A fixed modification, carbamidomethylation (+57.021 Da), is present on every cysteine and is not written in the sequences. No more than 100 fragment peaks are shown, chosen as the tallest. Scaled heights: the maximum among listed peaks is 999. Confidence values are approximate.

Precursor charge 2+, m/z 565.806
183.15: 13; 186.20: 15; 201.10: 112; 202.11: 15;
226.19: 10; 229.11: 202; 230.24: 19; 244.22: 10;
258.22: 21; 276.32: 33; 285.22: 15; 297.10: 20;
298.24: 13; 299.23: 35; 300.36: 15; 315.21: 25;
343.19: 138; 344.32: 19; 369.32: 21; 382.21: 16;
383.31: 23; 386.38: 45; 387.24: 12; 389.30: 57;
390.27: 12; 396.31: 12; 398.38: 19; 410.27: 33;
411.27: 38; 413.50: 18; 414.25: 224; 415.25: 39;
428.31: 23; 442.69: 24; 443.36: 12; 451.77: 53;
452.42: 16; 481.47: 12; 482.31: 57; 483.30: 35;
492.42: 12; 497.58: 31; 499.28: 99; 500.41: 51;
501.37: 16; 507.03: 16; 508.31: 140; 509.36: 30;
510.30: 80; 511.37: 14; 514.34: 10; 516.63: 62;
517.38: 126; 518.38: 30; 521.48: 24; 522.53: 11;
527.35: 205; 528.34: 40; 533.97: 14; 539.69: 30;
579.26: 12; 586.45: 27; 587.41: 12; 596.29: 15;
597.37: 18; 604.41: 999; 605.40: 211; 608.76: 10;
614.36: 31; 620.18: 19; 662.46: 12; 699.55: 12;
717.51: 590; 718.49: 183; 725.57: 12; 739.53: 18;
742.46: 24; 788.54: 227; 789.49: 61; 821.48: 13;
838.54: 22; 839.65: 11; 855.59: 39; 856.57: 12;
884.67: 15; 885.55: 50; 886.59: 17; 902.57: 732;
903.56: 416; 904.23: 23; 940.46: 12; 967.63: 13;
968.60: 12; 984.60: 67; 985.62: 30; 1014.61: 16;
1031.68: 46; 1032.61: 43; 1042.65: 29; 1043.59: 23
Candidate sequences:
* VENAISQLEK (prob. 99%)
PTMs: none | Monoisotopic mass: 1129.5979 Da | Explained intensity: 78% | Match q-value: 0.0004 | From protein: Phosphoglycerate kinase (pgk, Q7WZ28) | Observed mass: 1129.597 Da
Annotation: 276.32 -> y2, 389.30 -> y3, 517.38 -> y4, 604.41 -> y5, 717.51 -> y6, 788.54 -> y7, 902.57 -> y8, 1031.68 -> y9, 229.11 -> b2, 343.19 -> b3, 414.25 -> b4, 527.35 -> b5, 614.36 -> b6, 742.46 -> b7, 855.59 -> b8, 984.60 -> b9, 258.22 -> y2-18, 885.55 -> y8-17, 510.30 -> b5-17, 838.54 -> b8-17, 201.10 -> a2, 315.21 -> a3, 499.28 -> y4-18 or a5, 390.27 -> y3 M+1, 415.25 -> b4 M+1, 511.37 -> b5-17 M+1, 518.38 -> y4 M+1, 528.34 -> b5 M+1, 605.40 -> y5 M+1, 718.49 -> y6 M+1, 789.49 -> y7 M+1, 839.65 -> b8-17 M+1, 856.57 -> b8 M+1, 886.59 -> y8-17 M+1, 903.56 -> y8 M+1, 985.62 -> b9 M+1

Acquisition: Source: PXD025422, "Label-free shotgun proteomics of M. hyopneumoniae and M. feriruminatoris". Species in the dataset: Mesomycoplasma hyopneumoniae 232 and Mycoplasma feriruminatoris. Sample conditions: strain: 232; material: cells; medium: Hayflick medium without glucose with 0.5% sodium pyruvate; time: 48 h growth. Proteolytic enzyme: trypsin. Mass spectrometer LTQ Orbitrap Velos, fragmentation CID. Low-resolution MS/MS; allow 0.5 m/z on fragment masses.